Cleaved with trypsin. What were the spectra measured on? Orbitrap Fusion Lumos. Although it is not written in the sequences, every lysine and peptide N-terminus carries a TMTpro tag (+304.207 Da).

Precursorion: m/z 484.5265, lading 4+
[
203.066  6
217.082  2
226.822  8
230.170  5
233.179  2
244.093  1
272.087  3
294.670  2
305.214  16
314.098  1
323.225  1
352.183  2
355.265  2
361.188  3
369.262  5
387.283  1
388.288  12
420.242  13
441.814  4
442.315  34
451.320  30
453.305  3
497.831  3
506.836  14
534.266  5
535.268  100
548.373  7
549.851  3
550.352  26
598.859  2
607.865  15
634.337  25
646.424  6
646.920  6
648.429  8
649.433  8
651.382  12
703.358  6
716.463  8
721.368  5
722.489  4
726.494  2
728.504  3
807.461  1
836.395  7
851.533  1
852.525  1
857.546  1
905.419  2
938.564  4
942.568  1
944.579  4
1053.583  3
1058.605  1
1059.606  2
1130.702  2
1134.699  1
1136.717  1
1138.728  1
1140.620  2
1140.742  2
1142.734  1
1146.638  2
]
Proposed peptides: {"N(+0.98)DVSDSEKK": "99%"}
Modifications: deamidation on N1 | Elemental formula: C64[13C]21H142N14[15N]6O29 | Calculated monoisotopic mass: 1934.0778 Da | Share of listed intensity explained: 68% | Backbone bonds with an ion: 8 of 8
Peak identities: 203.07: internal SD, 217.08: internal SE, 305.21: intact tag, 420.24: b1+, 442.32: y2++, 451.32: y1+, 497.83: y3-H2O++, 506.84: y3++, 535.27: b2+, 550.35: y4++, 598.86: y5-H2O++, 607.87: y5++, 634.34: b3+, 651.38: y6++, 703.36: b4-H2O+, 721.37: b4+, 836.40: b5+, 905.42: b6-H2O+